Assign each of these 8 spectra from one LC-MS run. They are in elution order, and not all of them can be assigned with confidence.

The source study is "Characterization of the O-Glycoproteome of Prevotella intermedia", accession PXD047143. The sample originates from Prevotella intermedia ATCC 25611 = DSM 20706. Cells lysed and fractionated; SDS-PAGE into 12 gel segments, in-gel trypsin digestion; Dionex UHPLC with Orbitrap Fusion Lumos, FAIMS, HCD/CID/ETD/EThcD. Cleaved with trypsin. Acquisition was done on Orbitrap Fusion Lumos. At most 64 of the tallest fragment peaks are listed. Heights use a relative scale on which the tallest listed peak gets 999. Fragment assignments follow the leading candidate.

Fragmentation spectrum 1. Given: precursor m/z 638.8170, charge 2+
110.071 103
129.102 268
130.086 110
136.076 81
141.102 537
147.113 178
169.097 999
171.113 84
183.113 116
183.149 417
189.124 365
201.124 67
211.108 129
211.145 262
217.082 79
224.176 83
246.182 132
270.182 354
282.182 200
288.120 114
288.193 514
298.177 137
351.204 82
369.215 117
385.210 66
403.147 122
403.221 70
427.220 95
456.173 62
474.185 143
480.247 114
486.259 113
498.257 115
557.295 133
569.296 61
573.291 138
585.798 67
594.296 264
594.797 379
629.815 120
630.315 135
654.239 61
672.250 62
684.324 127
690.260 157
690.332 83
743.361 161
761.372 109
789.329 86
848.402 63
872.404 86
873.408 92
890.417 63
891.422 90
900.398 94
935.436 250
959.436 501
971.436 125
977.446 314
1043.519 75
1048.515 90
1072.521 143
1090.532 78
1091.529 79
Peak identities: 147.113 y1+ +K | 246.182 y2+ +V | 169.097 b2+ +AP | 282.182 b3+ +I | 369.215 b4+ +S | 498.257 b5+ +E | 129.102 y1-H2O+ | 130.086 y1-NH3+ | 630.315 y6-H2O+ | 351.204 b4-H2O+ | 480.247 b5-H2O+ | 141.102 a2+ | 288.120 int. DAT | 298.177 int. PIS | 403.147 int. DATD | 427.220 int. PISE
Likeliest peptide: APISEEDATDVK picked at isotope +2
Confidence: 90%
Elemental formula: C53H87N13O23
Explained intensity: 32%

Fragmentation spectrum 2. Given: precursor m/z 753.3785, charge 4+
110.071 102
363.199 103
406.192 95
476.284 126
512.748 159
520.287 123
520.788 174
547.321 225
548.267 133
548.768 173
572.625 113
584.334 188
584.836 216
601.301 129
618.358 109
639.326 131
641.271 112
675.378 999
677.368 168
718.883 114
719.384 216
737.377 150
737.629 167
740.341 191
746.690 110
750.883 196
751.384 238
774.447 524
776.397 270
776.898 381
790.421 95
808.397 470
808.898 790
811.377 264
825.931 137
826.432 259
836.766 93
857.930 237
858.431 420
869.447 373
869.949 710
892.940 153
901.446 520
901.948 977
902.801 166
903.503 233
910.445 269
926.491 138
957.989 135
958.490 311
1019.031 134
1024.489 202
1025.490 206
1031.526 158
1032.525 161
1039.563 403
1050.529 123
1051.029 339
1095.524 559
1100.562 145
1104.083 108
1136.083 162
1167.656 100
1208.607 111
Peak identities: 363.199 y3+ +STR | 476.284 y4+ +L | 547.321 y5+ +A | 618.358 y6+ +A | 675.378 y7+ +G | 774.447 y8+ +V | 1039.563 y10+ +HQ | 520.287 y10++ | 1167.656 y11+ +K | 584.334 y11++ | 110.071 imm H | 520.788 y10++ isotope | 584.836 y11++ isotope
Likeliest peptide: ASMPTHVAVGGALSVDMTDKHQVGAALSTR picked at isotope +3
Confidence: 90%
Elemental formula: C126H211N39O42S2
Explained intensity: 21%

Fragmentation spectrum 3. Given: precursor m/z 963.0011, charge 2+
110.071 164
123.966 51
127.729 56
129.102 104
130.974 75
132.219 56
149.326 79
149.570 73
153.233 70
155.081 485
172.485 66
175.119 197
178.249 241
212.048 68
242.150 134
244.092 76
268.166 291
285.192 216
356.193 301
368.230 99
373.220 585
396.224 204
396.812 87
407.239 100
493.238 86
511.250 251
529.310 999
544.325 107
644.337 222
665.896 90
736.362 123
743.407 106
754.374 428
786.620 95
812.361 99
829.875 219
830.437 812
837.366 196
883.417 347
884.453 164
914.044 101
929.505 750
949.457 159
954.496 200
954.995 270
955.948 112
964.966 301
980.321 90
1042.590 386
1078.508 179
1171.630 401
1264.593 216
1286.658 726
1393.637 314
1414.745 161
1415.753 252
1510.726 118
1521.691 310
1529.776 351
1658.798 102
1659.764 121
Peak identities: 175.119 y1+ +R | 373.220 y3+ +PT | 529.310 y5+ +GV | 644.337 y6+ +D | 743.407 y7+ +V | 830.437 y8+ +S | 929.505 y9+ +V | 1042.590 y10+ +I | 1171.630 y11+ +E | 1286.658 y12+ +D | 1414.745 y13+ +K | 1529.776 y14+ +D | 155.081 b2+ +[+26.0157]-AG | 268.166 b3+ +L | 396.224 b4+ +Q | 511.250 b5+ +D | 754.374 b7+ +KD | 883.417 b8+ +E | 356.193 y3-NH3+ | 493.238 b5-H2O+ | 736.362 b7-H2O+ | 368.230 a4+ | 954.496 p-NH3++ | 242.150 int. LQ | 244.092 int. QD | 954.995 p-NH3++ isotope | 1415.753 y13+ isotope
Likeliest peptide: [+26.0157]-AGLQDKDEIVSVDGVPTR
Confidence: 90%
Precursor mass error: -1.3 ppm
Explained intensity: 67%

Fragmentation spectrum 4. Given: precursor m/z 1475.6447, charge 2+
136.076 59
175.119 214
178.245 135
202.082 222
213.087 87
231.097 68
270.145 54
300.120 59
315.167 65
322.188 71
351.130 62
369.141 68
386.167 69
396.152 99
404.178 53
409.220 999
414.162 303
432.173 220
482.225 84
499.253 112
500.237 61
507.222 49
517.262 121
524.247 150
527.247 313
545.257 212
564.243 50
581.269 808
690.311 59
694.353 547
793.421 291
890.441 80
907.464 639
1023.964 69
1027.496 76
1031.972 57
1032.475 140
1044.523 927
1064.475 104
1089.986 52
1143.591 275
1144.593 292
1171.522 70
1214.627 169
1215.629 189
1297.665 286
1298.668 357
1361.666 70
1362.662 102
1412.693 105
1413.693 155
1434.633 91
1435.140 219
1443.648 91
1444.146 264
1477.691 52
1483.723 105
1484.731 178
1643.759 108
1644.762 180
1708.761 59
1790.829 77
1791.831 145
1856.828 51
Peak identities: 175.119 y1+ +R | 322.188 y2+ +F | 409.220 y3+ +S | 524.247 y4+ +D | 581.269 y5+ +G | 694.353 y6+ +I | 793.421 y7+ +V | 907.464 y8+ +N | 1044.523 y9+ +H | 1143.591 y10+ +V | 1214.627 y11+ +A | 1361.666 y12+ +M[+15.9949] | 231.097 b2+ +ET | 432.173 b4+ +SN | 545.257 b5+ +I | 507.222 y4-NH3+ | 564.243 y5-NH3+ | 890.441 y8-NH3+ | 1027.496 y9-NH3+ | 1297.665 y12-CH4SO+ | 1412.693 y13-CH4SO+ | 1483.723 y14-CH4SO+ | 1643.759 y15-CH4SO+ | 1790.829 y16-CH4SO+ | 213.087 b2-H2O+ | 300.120 b3-H2O+ | 414.162 b4-H2O+ | 527.247 b5-H2O+ | 690.311 b6-H2O+ | 404.178 a4+ | 517.262 a5+ | 202.082 int. SN | 315.167 int. SNI | 136.076 imm Y | 1144.593 y10+ isotope | 1215.629 y11+ isotope | 1298.668 y12-CH4SO+ isotope | 1362.662 y12+ isotope | 1413.693 y13-CH4SO+ isotope | 1484.731 y14-CH4SO+ isotope | 1644.762 y15-CH4SO+ isotope | 1791.831 y16-CH4SO+ isotope
Likeliest peptide: ETSNIYDGSQFC[+57.0215]ADM[+15.9949]AVHNVIGDSFR picked at isotope +1
Confidence: 98%
Elemental formula: C124H185N35O45S2
Explained intensity: 82%

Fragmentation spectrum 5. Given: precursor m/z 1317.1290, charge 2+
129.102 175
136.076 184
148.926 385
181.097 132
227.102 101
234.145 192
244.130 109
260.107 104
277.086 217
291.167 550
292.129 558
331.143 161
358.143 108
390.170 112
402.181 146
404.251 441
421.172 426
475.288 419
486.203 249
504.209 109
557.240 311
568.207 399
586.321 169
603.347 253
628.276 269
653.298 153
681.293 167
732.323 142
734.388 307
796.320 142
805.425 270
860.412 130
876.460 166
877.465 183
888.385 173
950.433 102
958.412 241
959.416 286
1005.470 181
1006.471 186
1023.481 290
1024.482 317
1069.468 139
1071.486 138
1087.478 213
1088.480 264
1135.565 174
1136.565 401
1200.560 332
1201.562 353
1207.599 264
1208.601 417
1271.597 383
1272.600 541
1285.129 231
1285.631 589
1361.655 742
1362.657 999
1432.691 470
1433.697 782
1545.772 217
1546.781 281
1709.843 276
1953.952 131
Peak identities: 234.145 y2+ +SK | 291.167 y3+ +G | 404.251 y4+ +I | 475.288 y5+ +A | 603.347 y6+ +Q | 734.388 y7+ +M | 805.425 y8+ +A | 876.460 y9+ +A | 1135.565 y11+ +MQ | 1361.655 y13+ +PE | 1432.691 y14+ +A | 1545.772 y15+ +I | 292.129 b2+ +YQ | 421.172 b3+ +E | 568.207 b4+ +M[+15.9949] | 681.293 b5+ +I | 796.320 b6+ +D | 1087.478 b8+ +KY | 1200.560 b9+ +I | 1271.597 b10+ +A | 129.102 y1-H2O+ | 586.321 y6-NH3+ | 504.209 b4-CH4SO+ | 732.323 b6-CH4SO+ | 860.412 b7-CH4SO+ | 1023.481 b8-CH4SO+ | 1069.468 b8-H2O+ | 1136.565 b9-CH4SO+ | 1207.599 b10-CH4SO+ | 1433.697 b12-CH4SO+ | 653.298 a5+ | 227.102 int. PE | 244.130 int. DK | 260.107 int. MQ | 277.086 int. EM[+15.9949] | 331.143 int. MQA | 358.143 int. PEM | 390.170 int. EM[+15.9949]I | 402.181 int. MQAA | 486.203 int. PEMQ | 557.240 int. PEMQA | 628.276 int. PEMQAA | 136.076 imm Y | 877.465 y9+ isotope | 1024.482 b8-CH4SO+ isotope | 1088.480 b8+ isotope | 1201.562 b9+ isotope | 1208.601 b10-CH4SO+ isotope | 1272.600 b10+ isotope | 1362.657 y13+ isotope | 1546.781 y15+ isotope
Likeliest peptide: YQEM[+15.9949]IDKYIAPEMQAAMQAIGSK picked at isotope +1
Confidence: 99%
Elemental formula: C114H182N28O37S3
Explained intensity: 83%

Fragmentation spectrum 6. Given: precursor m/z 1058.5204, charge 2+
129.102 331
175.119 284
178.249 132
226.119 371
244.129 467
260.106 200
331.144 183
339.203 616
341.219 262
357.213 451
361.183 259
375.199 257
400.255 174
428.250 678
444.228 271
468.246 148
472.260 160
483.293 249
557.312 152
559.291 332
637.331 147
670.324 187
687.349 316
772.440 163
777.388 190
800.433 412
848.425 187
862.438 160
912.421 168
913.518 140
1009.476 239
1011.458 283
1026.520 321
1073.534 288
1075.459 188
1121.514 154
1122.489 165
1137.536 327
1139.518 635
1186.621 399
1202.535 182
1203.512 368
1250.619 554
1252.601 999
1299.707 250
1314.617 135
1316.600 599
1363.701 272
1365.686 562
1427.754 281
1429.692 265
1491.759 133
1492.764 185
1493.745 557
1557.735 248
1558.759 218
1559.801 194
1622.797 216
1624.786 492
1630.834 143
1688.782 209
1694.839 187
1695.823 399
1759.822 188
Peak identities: 175.119 y1+ +R | 361.183 y3+ +GE | 637.331 y5+ +YL | 912.421 y8+ +AGM[+15.9949] | 1075.459 y9+ +M[+31.9898] | 1203.512 y10+ +Q | 1316.600 y11+ +I | 1429.692 y12+ +I | 1557.735 y13+ +Q | 1688.782 y14+ +M | 1759.822 y15+ +A | 244.129 b2+ +DK | 357.213 b3+ +L | 428.250 b4+ +A | 559.291 b5+ +M | 687.349 b6+ +Q | 800.433 b7+ +I | 913.518 b8+ +I | 777.388 y7-CH4SO+ | 848.425 y8-CH4SO+ | 1011.458 y9-CH4SO+ | 1139.518 y10-CH4SO+ | 1252.601 y11-CH4SO+ | 1365.686 y12-CH4SO+ | 1493.745 y13-CH4SO+ | 1624.786 y14-CH4SO+ | 1695.823 y15-CH4SO+ | 226.119 b2-H2O+ | 339.203 b3-H2O+ | 670.324 b6-NH3+ | 400.255 a4+ | 772.440 a7+ | 1026.520 p-CH4SO++ | 331.144 int. AMQ | 444.228 int. LAMQ | 483.293 int. QIIQ
Likeliest peptide: DKLAMQIIQM[+31.9898]AGM[+15.9949]YLGER
Confidence: 90%
Elemental formula: C89H150N24O29S3
Precursor mass error: +4.7 ppm
Explained intensity: 67%

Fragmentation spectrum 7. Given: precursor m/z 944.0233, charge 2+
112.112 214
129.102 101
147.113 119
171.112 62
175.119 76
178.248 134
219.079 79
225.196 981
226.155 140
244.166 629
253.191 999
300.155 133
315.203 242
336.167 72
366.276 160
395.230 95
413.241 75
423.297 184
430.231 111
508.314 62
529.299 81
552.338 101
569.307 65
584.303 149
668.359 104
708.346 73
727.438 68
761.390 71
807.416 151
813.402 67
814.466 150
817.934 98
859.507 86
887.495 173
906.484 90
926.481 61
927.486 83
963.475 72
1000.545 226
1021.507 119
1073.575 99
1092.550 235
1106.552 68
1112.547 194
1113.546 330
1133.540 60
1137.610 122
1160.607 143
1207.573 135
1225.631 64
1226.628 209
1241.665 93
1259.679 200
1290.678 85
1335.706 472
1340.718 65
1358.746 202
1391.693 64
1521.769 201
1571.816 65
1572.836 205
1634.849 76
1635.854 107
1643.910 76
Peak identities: 147.113 y1+ +K | 244.166 y2+ +P | 315.203 y3+ +A | 430.231 y4+ +D | 529.299 y5+ +V | 727.438 y7+ +VV | 814.466 y8+ +S | 1000.545 y9+ +W | 1137.610 y10+ +H | 569.307 y10++ | 1335.706 y12+ +PT | 668.359 y12++ | 1521.769 y14+ +GE | 761.390 y14++ | 1634.849 y15+ +I | 817.934 y15++ | 253.191 b2+ +[+26.0157]-IL | 366.276 b3+ +I | 423.297 b4+ +G | 552.338 b5+ +E | 887.495 b8+ +PTH | 1073.575 b9+ +W | 1160.607 b10+ +S | 1259.679 b11+ +V | 1358.746 b12+ +V | 1572.836 b14+ +VD | 129.102 y1-H2O+ | 226.155 y2-H2O+ | 1241.665 b11-H2O+ | 112.112 a1+ | 225.196 a2+ | 859.507 a8+ | 171.112 int. IG | 300.155 int. IGE | 336.167 int. PTH | 413.241 int. LIGE | 708.346 int. PTHWSV | 1635.854 y15+ isotope
Likeliest peptide: [+26.0157]-ILIGEPTHWSVVVDAPK
Confidence: 75%
Runners-up: something else [25%]

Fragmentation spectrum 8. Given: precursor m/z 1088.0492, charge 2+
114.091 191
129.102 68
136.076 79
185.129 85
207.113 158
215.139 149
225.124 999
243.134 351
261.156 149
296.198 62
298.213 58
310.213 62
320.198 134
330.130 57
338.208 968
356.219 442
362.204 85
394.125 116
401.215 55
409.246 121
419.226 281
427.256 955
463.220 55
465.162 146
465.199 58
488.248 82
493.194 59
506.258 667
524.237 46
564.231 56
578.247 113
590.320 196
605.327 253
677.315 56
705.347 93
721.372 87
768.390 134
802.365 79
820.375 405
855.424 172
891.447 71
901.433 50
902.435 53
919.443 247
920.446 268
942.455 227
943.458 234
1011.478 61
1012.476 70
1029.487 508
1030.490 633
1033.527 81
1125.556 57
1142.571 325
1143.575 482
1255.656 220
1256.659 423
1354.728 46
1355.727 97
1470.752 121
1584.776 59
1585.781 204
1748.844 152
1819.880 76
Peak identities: -
Likeliest peptide: not identified